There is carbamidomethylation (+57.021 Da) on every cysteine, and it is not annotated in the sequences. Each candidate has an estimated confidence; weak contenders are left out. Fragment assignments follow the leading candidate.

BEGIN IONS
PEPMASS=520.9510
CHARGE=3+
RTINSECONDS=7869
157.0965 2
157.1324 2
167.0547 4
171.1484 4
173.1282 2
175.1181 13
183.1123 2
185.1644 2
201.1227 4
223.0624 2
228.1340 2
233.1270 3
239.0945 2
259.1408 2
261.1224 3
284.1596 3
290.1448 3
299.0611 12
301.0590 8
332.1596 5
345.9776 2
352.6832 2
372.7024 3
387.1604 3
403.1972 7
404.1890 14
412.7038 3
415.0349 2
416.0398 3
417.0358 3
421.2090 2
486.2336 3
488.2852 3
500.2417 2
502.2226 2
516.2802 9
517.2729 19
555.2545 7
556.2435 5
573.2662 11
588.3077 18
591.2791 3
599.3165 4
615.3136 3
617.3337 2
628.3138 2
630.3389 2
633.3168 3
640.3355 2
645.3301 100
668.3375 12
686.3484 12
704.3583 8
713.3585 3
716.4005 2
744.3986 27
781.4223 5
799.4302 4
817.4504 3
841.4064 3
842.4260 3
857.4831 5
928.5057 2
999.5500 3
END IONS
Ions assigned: y1 +R 175.1181 | y2 +D 290.1448 | y3 +N 404.1890 | y4 +L 517.2729 | y4++ 259.1408 | y5 +A 588.3077 | y6 +G 645.3301 | y7 +V 744.3986 | y7++ 372.7024 | y8 +L 857.4831 | y10 +AA 999.5500 | y12++ +PY 630.3389 | b2 +IS 201.1227 | b6 633.3168 | b7 +A 704.3583 | b8 +L 817.4504 | y3-NH3 387.1604 | y4-NH3 500.2417 | b2-H2O 183.1123 | b3-H2O 284.1596 | b6-H2O 615.3136 | b7-H2O 686.3484 | b8-H2O 799.4302 | a2 173.1282 | int. VG 157.0965 | int. LN 228.1340 | int. PY-CO 233.1270 | int. PY 261.1224 | int. PYA 332.1596 | int. PYAA 403.1972 | int. PYAAL 516.2802
Leading candidate: ISTPYAALVGALNDR (99%)
Mass error: +0.3 ppm; Cleavages seen: 12 of 14; Order not fixed by the main ion series: I1-S2, P4-Y5

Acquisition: organism=Arabidopsis thaliana. The protease used was trypsin.